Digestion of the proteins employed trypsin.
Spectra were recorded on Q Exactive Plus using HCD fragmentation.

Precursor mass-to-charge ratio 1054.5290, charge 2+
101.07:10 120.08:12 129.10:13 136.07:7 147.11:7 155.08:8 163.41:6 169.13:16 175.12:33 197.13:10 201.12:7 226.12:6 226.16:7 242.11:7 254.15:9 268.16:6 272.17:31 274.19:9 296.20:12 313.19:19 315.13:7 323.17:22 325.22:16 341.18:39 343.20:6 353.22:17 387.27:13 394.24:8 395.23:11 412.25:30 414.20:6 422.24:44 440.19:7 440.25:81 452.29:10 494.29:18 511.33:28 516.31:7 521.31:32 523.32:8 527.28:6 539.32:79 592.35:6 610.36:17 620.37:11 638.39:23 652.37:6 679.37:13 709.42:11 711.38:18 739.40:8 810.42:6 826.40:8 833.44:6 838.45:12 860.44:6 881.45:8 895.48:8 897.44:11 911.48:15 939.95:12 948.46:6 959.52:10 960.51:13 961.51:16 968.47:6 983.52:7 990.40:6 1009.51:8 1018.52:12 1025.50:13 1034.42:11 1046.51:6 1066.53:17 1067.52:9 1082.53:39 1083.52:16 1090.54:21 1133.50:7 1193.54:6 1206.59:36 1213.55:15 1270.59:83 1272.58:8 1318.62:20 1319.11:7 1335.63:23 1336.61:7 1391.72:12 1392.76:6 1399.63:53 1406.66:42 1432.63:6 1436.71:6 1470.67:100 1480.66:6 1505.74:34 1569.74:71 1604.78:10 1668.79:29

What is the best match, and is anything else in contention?
VSGPVVVAEGMGGAAM[Oxidation]YELVR 0.90; else VSGPVVVAEGM[Oxidation]GGAAMYELVR 0.10

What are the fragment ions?
136.07 = immonium Y; 155.08 = int(GP); 169.13 = int(PV-CO); 175.12 = y(1); 197.13 = int(PV); 226.12 = b(3)-H2O; 242.11 = int(SGP); 254.15 = int(GPV); 274.19 = y(2); 296.20 = int(PVV); 313.19 = a(4); 323.17 = b(4)-H2O; 341.18 = b(4); 353.22 = int(GPVV); 387.27 = y(3); 412.25 = a(5); 422.24 = b(5)-H2O; 440.25 = b(5); 516.31 = y(4); 521.31 = b(6)-H2O; 539.32 = b(6); 620.37 = b(7)-H2O; 638.39 = b(7); 679.37 = y(5); 709.42 = b(8); 826.40 = y(6); 838.45 = b(9); 895.48 = b(10); 897.44 = y(7); 961.51 = y(9)-CH4SO; 968.47 = y(8); 1018.52 = y(10)-CH4SO; 1025.50 = y(9); 1082.53 = y(10); 1083.52 = b(12); 1206.59 = y(12)-CH4SO; 1213.55 = y(11); 1270.59 = y(12); 1335.63 = y(13)-CH4SO; 1399.63 = y(13); 1406.66 = y(14)-CH4SO; 1470.67 = y(14); 1505.74 = y(15)-CH4SO; 1569.74 = y(15); 1668.79 = y(16)

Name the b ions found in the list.
b4, b5, b6, b7, b8, b9, b10 and b12.

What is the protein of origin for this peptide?
V-type proton ATPase catalytic subunit A (AXG93_3506s1250, A0A176VMB8), residues 61 to 81; it is shared, with other genes numbering 2.

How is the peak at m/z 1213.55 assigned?
The peak at m/z 1213.55 is the ion y(11), which here means the last 11 residues (MGGAAMYELVR), charge 1+.

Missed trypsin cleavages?
It has none.